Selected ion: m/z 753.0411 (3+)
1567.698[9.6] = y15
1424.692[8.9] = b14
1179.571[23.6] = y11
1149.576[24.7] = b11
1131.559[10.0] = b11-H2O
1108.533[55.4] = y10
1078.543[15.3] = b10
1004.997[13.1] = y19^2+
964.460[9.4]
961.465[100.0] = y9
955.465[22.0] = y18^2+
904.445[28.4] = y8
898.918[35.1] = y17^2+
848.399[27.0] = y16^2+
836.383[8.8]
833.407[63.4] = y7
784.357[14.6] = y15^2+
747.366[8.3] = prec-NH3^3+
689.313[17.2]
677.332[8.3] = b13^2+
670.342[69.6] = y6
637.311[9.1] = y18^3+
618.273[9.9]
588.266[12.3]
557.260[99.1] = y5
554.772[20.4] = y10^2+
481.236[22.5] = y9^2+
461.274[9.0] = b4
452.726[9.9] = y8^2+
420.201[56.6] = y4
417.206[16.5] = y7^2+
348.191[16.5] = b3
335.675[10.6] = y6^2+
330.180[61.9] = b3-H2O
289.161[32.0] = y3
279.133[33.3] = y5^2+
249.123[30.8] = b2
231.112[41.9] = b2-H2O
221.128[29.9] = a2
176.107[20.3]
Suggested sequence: FTVLTKDDSAAFGAYLHMGGR
Conf.: very strong
Modified residues: none; Calculated mass: 2256.0997 Da; Explained intensity: 93%; Taxon: Bacillus atrophaeus

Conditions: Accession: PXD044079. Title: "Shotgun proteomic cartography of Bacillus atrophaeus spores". The sample comes from Bacillus atrophaeus ATCC 9372. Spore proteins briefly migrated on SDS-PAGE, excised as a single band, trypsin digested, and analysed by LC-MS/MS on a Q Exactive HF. Recorded for this sample: strain: ATCC 9372; material: spores; extract: SDS-PAGE single band, trypsin digest. The proteins were cleaved with trypsin. For these measurements the instrument was Q Exactive HF.